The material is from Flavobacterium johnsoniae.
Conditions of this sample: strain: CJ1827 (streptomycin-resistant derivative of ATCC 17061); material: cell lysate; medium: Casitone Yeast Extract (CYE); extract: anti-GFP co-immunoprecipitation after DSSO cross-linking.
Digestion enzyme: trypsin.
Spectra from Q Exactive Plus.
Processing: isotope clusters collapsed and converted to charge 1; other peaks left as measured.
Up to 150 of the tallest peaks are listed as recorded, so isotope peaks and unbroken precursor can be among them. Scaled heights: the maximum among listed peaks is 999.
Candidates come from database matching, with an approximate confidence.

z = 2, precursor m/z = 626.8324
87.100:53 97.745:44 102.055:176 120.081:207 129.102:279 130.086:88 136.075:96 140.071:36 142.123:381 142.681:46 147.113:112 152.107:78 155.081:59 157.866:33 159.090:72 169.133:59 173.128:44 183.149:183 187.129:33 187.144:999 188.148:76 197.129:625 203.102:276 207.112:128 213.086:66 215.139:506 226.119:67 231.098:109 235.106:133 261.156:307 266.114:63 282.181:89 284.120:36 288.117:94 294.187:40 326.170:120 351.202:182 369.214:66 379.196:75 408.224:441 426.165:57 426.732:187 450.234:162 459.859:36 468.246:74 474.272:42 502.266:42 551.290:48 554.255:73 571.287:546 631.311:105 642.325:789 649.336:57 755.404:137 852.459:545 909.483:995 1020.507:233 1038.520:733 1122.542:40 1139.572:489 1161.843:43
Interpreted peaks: 102.06 is immonium E, 120.08 is immonium F, 129.10 is y1-H2O, 130.09 is y1-NH3, 136.08 is immonium Y, 147.11 is y1, 155.08 is internal GP, 187.14 is a2, 188.15 is a2 isotope, 197.13 is b2-H2O, 203.10 is internal TE-CO, 207.11 is internal AY-CO, 213.09 is internal TE-H2O, 215.14 is b2, 231.10 is internal TE, 235.11 is internal AY, 261.16 is y2, 282.18 is internal PIA, 288.12 is internal TEG, 326.17 is b3-H2O, 408.22 is y3, 426.73 is y7²⁺, 554.26 is y4-NH3, 571.29 is y4, 642.33 is y5, 755.40 is y6, 852.46 is y7, 909.48 is y8, 1020.51 is y9-H2O, 1038.52 is y9, 1122.54 is y10-NH3, 1139.57 is y10
Candidate sequences:
1. ITEGPIAYFNK - 99%
Modified residues: none; Chemical formula: C59H89N13O17; Share of listed intensity explained: 81%; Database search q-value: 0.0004; Measured neutral mass: 1251.650 Da; Order not shown by the fragments: none